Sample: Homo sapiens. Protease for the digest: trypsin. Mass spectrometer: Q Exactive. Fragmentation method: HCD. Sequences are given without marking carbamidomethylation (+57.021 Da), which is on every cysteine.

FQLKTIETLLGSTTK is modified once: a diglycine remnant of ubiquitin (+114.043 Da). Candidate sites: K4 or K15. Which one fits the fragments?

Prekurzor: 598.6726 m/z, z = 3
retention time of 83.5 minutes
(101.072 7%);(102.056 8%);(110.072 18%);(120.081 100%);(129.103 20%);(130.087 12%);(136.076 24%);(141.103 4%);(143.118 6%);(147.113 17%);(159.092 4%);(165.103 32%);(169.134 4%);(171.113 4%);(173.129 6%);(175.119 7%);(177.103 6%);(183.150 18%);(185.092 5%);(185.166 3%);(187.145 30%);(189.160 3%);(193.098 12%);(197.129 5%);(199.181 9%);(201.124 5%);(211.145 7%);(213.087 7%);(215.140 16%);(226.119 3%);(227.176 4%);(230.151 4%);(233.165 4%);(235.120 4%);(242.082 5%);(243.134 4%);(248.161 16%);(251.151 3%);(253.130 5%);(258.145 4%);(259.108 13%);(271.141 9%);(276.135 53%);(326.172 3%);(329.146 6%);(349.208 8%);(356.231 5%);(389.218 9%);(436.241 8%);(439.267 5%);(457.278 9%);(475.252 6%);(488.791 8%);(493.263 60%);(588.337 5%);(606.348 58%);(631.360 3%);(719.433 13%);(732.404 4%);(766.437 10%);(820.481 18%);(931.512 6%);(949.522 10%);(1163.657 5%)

The fragment evidence, y5 at 493.263, y6 at 606.348 and y8 at 820.481, agrees with K4 but not with K15. The site is K4, that is, FQLK(+114.04)TIETLLGSTTK.

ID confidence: very high
Labelled peaks:
m/z 101.072: immonium Q
m/z 102.056: immonium E
m/z 120.081: immonium F
m/z 129.103: y1-H2O
m/z 130.087: y1-NH3
m/z 143.118: int LG-CO
m/z 147.113: y1
m/z 171.113: int LG
m/z 187.145: int TI-CO
m/z 197.129: int TI-H2O
m/z 199.181: int LL-CO
m/z 215.140: int TI
m/z 227.176: int LL
m/z 230.151: y2-H2O
m/z 243.134: int IE
m/z 248.161: y2
m/z 258.145: int LGS
m/z 259.108: b2-NH3
m/z 276.135: b2
m/z 349.208: y3
m/z 356.231: int LK(+114.04)
m/z 389.218: b3
m/z 436.241: y4
m/z 439.267: int LK(+114.04)T-H2O
m/z 457.278: int LK(+114.04)T
m/z 475.252: y5-H2O
m/z 493.263: y5
m/z 588.337: y6-H2O
m/z 606.348: y6
m/z 631.360: b4
m/z 719.433: y7
m/z 732.404: b5
m/z 820.481: y8
m/z 931.512: y9-H2O
m/z 949.522: y9
m/z 1163.657: y11